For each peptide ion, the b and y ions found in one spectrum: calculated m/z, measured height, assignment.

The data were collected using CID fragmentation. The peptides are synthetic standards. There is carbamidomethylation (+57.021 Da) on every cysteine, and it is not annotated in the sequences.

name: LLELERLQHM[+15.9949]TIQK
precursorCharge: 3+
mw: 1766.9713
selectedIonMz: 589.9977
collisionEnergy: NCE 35
mz: [227.1754, 356.2180, 489.3031, 498.2979, 566.8273, 636.3385, 640.3450, 650.3455, 690.8688, 706.8876, 747.4109, 754.4457, 771.4089, 773.3975, 811.4402, 827.9509, 901.4560]
intensity: [60, 30, 10, 10, 20, 20, 10, 90, 10, 230, 20, 30, 999, 40, 80, 150, 30]
ann: ["b2", "b3", "y4", "b8 2+", "b9 2+", "y5", "b10 2+", "y10 2+", "b11 2+", "y11 2+", "b12 2+", "b6", "y12 2+", "y6", "b13 2+", "y13 2+", "y7"]

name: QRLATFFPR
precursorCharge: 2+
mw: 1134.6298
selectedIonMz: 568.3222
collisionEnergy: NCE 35
mz: [175.1190, 272.1717, 285.1670, 285.6715, 398.2510, 419.2401, 469.2881, 504.2929, 667.3562, 717.4042, 738.3933, 851.4774, 864.4727, 961.5254]
intensity: [100, 240, 200, 20, 40, 220, 60, 140, 380, 260, 480, 999, 859, 160]
ann: ["y1", "y2", "b2", "b5 2+", "b3", "y3", "b4", "y8 2+", "y5", "b6", "y6", "y7", "b7", "b8"]

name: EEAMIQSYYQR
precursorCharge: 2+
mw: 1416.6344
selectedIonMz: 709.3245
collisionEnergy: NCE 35
mz: [259.0925, 303.1775, 330.1296, 461.1701, 466.2408, 479.2431, 544.7633, 574.2542, 580.2819, 629.3042, 716.3362, 789.3447, 844.3948, 952.4081, 957.4789, 1088.5193, 1115.4714, 1159.5564, 1243.5299]
intensity: [20, 60, 70, 70, 300, 30, 30, 150, 80, 200, 639, 40, 999, 70, 470, 100, 30, 110, 40]
ann: ["b2", "y2", "b3", "b4", "y3", "y7 2+", "y8 2+", "b5", "y9 2+", "y4", "y5", "b7", "y6", "b8", "y7", "y8", "b9", "y9", "b10"]

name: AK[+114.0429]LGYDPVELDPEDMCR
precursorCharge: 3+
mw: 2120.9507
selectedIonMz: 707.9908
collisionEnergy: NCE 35
mz: [242.6475, 314.1823, 335.1496, 404.1598, 427.2664, 430.2191, 461.6733, 466.1901, 479.7533, 484.2878, 518.2153, 544.2745, 581.2170, 582.7366, 600.8166, 632.2708, 647.3511, 658.3301, 680.7972, 738.3107, 762.3781, 771.3777, 807.3124, 819.8423, 828.8912, 848.3531, 859.4308, 894.4114, 904.8951, 922.3394, 958.4993, 974.4268, 1035.4233, 1087.5419, 1164.4659, 1200.6259, 1315.6528]
intensity: [20, 60, 40, 739, 60, 20, 140, 110, 100, 20, 130, 310, 120, 90, 420, 20, 220, 879, 120, 70, 150, 40, 999, 10, 30, 50, 40, 40, 40, 400, 160, 30, 100, 120, 60, 40, 150]
ann: ["b4 2+", "b2", "y2", "y6 2+", "b3", "b7 2+", "y7 2+", "y3", "b8 2+", "b4", "y8 2+", "b9 2+", "y4", "y9 2+", "b10 2+", "y10 2+", "b5", "b11 2+", "y11 2+", "y12 2+", "b6", "b13 2+", "y6", "y13 2+", "b14 2+", "y14 2+", "b7", "b15 2+", "y15 2+", "y7", "b8", "b16 2+", "y8", "b9", "y9", "b10", "b11"]